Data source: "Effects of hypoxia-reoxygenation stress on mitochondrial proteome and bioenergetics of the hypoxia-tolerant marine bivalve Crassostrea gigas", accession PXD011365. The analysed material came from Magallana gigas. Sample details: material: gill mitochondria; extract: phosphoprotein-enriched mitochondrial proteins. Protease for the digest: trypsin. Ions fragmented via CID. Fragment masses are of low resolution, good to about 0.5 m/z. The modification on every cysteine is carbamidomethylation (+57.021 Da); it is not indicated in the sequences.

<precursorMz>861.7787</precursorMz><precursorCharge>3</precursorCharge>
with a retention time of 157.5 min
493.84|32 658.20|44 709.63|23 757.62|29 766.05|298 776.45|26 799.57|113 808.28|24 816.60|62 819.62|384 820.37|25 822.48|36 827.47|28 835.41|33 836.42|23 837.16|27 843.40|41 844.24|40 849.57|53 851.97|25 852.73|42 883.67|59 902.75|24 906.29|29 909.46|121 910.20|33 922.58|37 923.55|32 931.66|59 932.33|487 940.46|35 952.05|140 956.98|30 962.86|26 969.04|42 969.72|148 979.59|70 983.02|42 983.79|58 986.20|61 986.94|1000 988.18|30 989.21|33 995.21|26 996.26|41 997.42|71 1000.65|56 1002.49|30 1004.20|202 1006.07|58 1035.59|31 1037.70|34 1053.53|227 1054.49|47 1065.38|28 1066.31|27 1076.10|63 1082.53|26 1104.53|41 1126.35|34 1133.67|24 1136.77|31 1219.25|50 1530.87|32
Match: EPVGVCGQIIPWNFPLLMQAWK [fairly confident, 90%]
Modifications: only the fixed ones
Elemental formula: C122H183N29O29S2
Mass error: -1.4 ppm
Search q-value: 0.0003
Observed mass: 2582.314 Da
Assignments:
| m/z | ion |
|---|---|
| 766.05 | y12^2 |
| 776.45 | y6 |
| 799.57 | b14^2 |
| 822.48 | y13^2 |
| 827.47 | b8 |
| 940.46 | b9 |
| 952.05 | b17-H2O^2 |
| 986.94 | y8 |
| 1035.59 | b10-H2O |
| 1053.53 | b10 |
| 1054.49 | b10 M+1 |
| 1133.67 | y9 |
| 1530.87 | y12 |